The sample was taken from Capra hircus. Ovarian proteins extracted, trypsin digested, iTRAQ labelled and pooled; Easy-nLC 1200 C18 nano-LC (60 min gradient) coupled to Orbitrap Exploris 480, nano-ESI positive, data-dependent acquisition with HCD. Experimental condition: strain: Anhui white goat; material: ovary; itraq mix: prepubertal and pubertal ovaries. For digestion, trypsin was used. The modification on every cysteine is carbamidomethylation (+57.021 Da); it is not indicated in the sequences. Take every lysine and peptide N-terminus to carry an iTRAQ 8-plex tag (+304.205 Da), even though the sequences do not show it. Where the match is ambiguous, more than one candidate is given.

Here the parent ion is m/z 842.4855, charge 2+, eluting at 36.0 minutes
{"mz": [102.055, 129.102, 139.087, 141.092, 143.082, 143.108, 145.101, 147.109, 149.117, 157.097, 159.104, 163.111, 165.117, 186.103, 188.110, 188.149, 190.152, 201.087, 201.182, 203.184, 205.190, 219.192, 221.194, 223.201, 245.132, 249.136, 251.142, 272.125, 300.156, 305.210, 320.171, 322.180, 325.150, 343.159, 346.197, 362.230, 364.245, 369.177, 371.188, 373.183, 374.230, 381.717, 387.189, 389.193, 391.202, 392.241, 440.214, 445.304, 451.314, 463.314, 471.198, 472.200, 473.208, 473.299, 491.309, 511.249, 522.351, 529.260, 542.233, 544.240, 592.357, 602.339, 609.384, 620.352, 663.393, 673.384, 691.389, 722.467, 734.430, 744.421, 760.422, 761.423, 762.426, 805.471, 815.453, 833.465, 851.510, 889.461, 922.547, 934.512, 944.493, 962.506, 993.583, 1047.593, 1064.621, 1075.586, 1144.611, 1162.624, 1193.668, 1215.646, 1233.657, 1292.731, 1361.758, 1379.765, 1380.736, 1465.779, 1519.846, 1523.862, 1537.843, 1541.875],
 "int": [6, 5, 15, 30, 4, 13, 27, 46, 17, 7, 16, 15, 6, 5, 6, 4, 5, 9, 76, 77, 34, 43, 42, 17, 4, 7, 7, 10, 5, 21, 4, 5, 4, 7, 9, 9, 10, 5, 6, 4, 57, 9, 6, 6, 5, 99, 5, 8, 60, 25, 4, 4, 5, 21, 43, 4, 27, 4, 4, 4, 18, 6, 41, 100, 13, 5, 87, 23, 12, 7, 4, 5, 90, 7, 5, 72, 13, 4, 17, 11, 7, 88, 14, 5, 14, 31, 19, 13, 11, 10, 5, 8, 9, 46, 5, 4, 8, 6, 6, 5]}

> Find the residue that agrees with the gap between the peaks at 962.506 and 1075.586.
The observed gap, 113.080, agrees with the residue mass of leucine or isoleucine (L/I), 113.084.

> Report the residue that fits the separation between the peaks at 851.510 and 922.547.
Between the peaks lies a gap of 71.037, matching alanine (A), for which the residue mass is 71.037.

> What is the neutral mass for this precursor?
Taking the proton mass 1.00728 off the m/z and then multiplying by 2 gives 1682.956 Da.

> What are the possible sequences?
1) SVEAAAELSAK (prob. 99%)

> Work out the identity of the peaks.
102.055 is E immonium | 143.082 is internal AA | 201.087 is internal EA | 272.125 is internal EAA | 300.156 is internal VEA | 305.210 is intact tag | 343.159 is internal EAAA | 364.245 is a1 | 371.188 is internal VEAA | 392.241 is b1 | 451.314 is y1 | 463.314 is a2 | 473.299 is b2-H2O | 491.309 is b2 | 522.351 is y2 | 592.357 is a3 | 602.339 is b3-H2O | 609.384 is y3 | 620.352 is b3 | 663.393 is a4 | 673.384 is b4-H2O | 691.389 is b4 | 722.467 is y4 | 734.430 is a5 | 744.421 is b5-H2O | 762.426 is b5 | 805.471 is a6 | 815.453 is b6-H2O | 833.465 is b6 | 851.510 is y5 | 922.547 is y6 | 934.512 is a7 | 944.493 is b7-H2O | 962.506 is b7 | 993.583 is y7 | 1047.593 is y8-NH3 | 1064.621 is y8 | 1075.586 is b8 | 1144.611 is b9-H2O | 1162.624 is b9 | 1193.668 is y9 | 1215.646 is b10-H2O | 1233.657 is b10 | 1292.731 is y10

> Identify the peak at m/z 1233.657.
The peak at m/z 1233.657 belongs to b10, i.e. the first 10 residues (SVEAAAELSA), charge 1+.

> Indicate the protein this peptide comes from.
PTMS (A0A452DKD8), residues 5 to 15.

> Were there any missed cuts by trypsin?
Zero.

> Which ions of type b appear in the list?
b1, b2, b3, b4, b5, b6, b7, b8, b9 and b10.